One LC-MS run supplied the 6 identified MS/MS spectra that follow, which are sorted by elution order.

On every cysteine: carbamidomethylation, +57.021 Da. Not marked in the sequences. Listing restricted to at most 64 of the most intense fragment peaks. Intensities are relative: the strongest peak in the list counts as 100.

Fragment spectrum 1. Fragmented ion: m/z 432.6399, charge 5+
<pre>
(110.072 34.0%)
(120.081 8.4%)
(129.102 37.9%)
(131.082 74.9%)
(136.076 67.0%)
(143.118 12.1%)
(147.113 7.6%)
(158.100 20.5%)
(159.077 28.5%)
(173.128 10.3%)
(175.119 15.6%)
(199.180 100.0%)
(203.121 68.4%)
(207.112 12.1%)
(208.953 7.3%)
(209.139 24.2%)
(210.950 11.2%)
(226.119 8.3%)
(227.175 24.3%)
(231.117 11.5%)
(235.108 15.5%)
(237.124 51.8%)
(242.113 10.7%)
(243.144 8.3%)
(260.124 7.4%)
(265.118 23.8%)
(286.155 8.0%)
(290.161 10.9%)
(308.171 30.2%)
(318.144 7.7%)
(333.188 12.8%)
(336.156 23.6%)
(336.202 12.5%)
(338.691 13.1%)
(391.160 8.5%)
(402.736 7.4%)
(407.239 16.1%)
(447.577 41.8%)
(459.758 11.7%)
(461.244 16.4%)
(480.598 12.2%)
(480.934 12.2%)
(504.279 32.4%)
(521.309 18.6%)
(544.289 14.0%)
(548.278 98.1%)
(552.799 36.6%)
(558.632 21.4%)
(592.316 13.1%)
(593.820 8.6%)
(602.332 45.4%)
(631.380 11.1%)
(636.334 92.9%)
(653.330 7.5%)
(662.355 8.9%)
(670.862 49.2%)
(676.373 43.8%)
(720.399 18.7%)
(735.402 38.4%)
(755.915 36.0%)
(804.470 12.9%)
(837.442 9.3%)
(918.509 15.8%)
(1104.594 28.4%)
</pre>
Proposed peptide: LLSATYAVHVWNKKSQGTR - very high
Calculated mass: 2158.1647 Da
Observed mass: 2158.163 Da
Peak labels: 110.072 is imm. H, 131.082 is internal SA-CO, 136.076 is imm. Y, 159.077 is internal SA, 175.119 is y1, 199.180 is a2, 207.112 is internal YA-CO, 227.175 is b2, 235.108 is internal YA, 237.124 is internal TY-CO, 242.113 is internal SAT-H2O, 243.144 is internal NK, 260.124 is internal SAT, 265.118 is internal TY, 286.155 is internal VW, 308.171 is internal AVH, 318.144 is internal ATY-H2O, 333.188 is y3, 336.156 is internal ATY, 336.202 is internal VHV, 338.691 is y6++, 402.736 is y7++, 407.239 is internal AVHV, 447.577 is y11+++, 459.758 is y8++, 461.244 is y4, 480.598 is y12+++, 480.934 is y12+++ isotope, 504.279 is y13+++, 544.289 is y9-NH3++, 548.278 is y5, 552.799 is y9++, 558.632 is y14+++, 592.316 is y15+++, 593.820 is y10-NH3++, 602.332 is y10++, 662.355 is b18+++, 670.862 is y11++, 676.373 is y6, 720.399 is b7, 755.915 is y13++, 804.470 is y7, 837.442 is y14++, 918.509 is y8, 1104.594 is y9

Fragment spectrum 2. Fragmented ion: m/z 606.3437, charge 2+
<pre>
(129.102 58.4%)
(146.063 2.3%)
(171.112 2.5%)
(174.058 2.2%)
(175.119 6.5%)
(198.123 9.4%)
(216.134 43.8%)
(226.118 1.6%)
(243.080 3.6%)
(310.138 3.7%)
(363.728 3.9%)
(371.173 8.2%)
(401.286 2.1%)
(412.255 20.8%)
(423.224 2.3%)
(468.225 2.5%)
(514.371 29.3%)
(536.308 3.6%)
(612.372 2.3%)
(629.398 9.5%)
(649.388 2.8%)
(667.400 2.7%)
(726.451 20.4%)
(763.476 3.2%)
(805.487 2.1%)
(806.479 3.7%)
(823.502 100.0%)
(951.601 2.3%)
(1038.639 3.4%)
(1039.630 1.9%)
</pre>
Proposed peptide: [Acetyl]-MSKPPDLLLR - very high
Calculated mass: 1210.6744 Da
Observed mass: 1210.673 Da
Peak labels: 146.063 is a1, 174.058 is b1, 175.119 is y1, 198.123 is internal SK-H2O, 216.134 is internal SK, 243.080 is b2-H2O, 310.138 is internal PPD, 363.728 is y6++, 371.173 is b3-H2O, 401.286 is y3, 412.255 is y7++, 423.224 is internal PPDL, 468.225 is b4-H2O, 514.371 is y4, 536.308 is internal PPDLL, 612.372 is y5-NH3, 629.398 is y5, 649.388 is internal PPDLLL, 726.451 is y6, 805.487 is y7-H2O, 806.479 is y7-NH3, 823.502 is y7, 951.601 is y8, 1038.639 is y9

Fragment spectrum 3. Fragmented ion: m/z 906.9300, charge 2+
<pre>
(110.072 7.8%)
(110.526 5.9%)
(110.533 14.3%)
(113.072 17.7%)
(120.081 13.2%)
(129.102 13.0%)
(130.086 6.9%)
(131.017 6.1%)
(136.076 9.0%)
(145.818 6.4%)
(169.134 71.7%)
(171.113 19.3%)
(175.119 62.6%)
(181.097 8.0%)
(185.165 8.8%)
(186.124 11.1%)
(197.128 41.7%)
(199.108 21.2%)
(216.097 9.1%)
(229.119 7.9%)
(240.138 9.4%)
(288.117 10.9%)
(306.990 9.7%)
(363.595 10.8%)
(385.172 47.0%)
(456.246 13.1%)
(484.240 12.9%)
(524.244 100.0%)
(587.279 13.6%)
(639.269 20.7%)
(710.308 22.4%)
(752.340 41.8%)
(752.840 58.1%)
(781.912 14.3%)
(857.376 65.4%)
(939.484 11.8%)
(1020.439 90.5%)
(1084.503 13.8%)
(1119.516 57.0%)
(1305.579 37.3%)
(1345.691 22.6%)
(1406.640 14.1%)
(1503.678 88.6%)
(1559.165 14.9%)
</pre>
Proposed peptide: [Acetyl]-APVPTGEVYFADSFDR - high
Calculated mass: 1811.8366 Da
Observed mass: 1811.845 Da
Peak labels: 120.081 is imm. F, 136.076 is imm. Y, 169.134 is internal PV-CO, 171.113 is internal PT-CO, 175.119 is y1, 181.097 is internal PT-H2O, 197.128 is internal PV, 199.108 is internal PT, 229.119 is internal EV, 288.117 is internal TGE, 385.172 is internal PTGE, 484.240 is internal PTGEV, 524.244 is y4, 639.269 is y5, 710.308 is y6, 752.340 is y13++, 752.840 is y13++ isotope, 857.376 is y7, 1020.439 is y8, 1119.516 is y9, 1305.579 is y11, 1503.678 is y13

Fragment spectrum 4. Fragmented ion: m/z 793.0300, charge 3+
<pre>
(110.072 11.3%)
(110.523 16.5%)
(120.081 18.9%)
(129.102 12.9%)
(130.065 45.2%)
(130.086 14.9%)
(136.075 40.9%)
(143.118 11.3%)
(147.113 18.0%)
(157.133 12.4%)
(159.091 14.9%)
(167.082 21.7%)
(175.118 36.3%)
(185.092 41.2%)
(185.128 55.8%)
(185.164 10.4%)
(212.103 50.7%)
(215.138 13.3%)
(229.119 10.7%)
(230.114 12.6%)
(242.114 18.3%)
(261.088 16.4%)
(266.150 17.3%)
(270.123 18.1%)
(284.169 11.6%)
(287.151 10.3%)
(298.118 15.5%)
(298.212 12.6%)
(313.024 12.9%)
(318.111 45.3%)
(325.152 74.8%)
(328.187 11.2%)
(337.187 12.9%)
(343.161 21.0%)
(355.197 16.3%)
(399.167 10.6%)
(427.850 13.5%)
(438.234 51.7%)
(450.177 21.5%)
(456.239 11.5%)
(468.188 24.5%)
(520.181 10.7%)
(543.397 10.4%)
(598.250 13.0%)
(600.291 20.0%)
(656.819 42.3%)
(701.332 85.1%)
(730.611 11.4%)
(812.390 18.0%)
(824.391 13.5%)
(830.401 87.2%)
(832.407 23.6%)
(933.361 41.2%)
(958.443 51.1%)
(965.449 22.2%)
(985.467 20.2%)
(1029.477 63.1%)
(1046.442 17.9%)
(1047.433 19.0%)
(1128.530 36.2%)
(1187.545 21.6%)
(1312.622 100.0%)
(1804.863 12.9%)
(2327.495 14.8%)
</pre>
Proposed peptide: QWTSMMEGLPSVATQEANMHK picked at isotope +1 - high
Calculated mass: 2375.0708 Da
Observed mass: 2376.068 Da (M+1 peak)
Peak labels: 110.072 is imm. H, 129.102 is y1-H2O, 130.086 is y1-NH3, 147.113 is y1, 159.091 is imm. W, 284.169 is y2, 287.151 is a2, 298.118 is b2-NH3, 318.111 is internal MEG, 355.197 is internal GLPS, 399.167 is b3-NH3, 600.291 is y5, 656.819 is y12++, 933.361 is b8-H2O, 958.443 is y8, 1029.477 is y9, 1046.442 is b9-H2O, 1047.433 is b9-NH3, 1128.530 is y10, 1312.622 is y12

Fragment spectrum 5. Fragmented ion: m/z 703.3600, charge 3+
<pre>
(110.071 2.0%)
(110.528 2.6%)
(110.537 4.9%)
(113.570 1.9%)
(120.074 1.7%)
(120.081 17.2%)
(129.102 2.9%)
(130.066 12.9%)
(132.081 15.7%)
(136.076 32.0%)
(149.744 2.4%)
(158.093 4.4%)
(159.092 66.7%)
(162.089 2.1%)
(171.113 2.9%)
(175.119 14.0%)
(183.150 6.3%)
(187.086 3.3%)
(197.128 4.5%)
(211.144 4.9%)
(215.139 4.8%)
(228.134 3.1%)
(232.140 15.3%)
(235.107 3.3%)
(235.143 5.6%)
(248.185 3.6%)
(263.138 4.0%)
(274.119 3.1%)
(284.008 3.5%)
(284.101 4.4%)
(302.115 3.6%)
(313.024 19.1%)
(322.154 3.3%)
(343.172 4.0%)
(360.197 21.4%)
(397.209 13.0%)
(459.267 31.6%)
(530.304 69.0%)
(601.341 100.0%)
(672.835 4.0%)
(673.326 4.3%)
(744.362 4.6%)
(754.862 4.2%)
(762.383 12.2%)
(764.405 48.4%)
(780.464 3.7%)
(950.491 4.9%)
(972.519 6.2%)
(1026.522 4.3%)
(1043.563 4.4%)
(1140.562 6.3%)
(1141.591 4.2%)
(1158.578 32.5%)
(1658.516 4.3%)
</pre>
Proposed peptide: ELFRDTPLADWYAAVQGR - high
Calculated mass: 2107.0487 Da
Observed mass: 2107.058 Da
Peak labels: 120.081 is imm. F, 136.076 is imm. Y, 158.093 is y1-NH3, 159.092 is imm. W, 171.113 is internal AV, 175.119 is y1, 183.150 is internal PL-CO, 211.144 is internal PL, 215.139 is a2, 228.134 is internal VQ, 232.140 is y2, 235.107 is internal YA, 274.119 is internal DW-CO, 302.115 is internal DW, 343.172 is y3-NH3, 360.197 is y3, 397.209 is internal PLAD, 459.267 is y4, 530.304 is y5, 601.341 is y6, 672.835 is b11++, 744.362 is b6-H2O, 762.383 is b6, 764.405 is y7, 950.491 is y8, 972.519 is b8, 1026.522 is b9-NH3, 1043.563 is b9, 1140.562 is b10-H2O, 1158.578 is b10

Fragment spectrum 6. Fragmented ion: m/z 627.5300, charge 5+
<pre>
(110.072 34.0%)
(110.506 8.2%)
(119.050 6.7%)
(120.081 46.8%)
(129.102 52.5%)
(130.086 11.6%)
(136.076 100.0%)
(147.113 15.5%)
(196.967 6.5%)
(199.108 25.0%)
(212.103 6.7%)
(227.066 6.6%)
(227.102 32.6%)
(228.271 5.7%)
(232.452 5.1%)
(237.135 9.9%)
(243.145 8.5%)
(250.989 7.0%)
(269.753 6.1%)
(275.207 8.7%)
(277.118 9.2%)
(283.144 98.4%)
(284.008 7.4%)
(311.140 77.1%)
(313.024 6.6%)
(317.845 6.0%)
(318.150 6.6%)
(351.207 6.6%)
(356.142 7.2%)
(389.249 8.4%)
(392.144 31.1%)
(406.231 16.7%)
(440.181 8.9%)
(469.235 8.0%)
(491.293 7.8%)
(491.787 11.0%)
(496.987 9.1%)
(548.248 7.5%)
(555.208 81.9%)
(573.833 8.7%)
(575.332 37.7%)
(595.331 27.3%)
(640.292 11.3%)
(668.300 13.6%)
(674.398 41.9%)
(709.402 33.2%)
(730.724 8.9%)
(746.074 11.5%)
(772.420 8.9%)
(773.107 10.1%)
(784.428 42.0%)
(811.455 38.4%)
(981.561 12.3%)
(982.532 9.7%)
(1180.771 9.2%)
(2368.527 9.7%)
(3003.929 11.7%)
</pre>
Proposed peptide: YFEDINPEELPRLLSATYAVHVWNKK picked at isotope +1 - high
Calculated mass: 3131.6080 Da
Observed mass: 3132.614 Da (M+1 peak)
Peak labels: 110.072 is imm. H, 120.081 is imm. F, 129.102 is y1-H2O, 130.086 is y1-NH3, 136.076 is imm. Y, 147.113 is y1, 199.108 is internal PE-CO, 212.103 is internal NP, 227.102 is internal PE, 237.135 is internal VH, 243.145 is internal NK, 275.207 is y2, 277.118 is internal FE, 283.144 is a2, 311.140 is b2, 356.142 is internal PEE, 389.249 is y3, 392.144 is internal FED, 406.231 is y6++, 440.181 is b3, 555.208 is b4, 575.332 is y4, 674.398 is y5, 784.428 is y20+++, 811.455 is y6, 981.561 is y8

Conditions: The sample material stems from Homo sapiens. The proteins had been digested by trypsin. Which fragmentation method? HCD.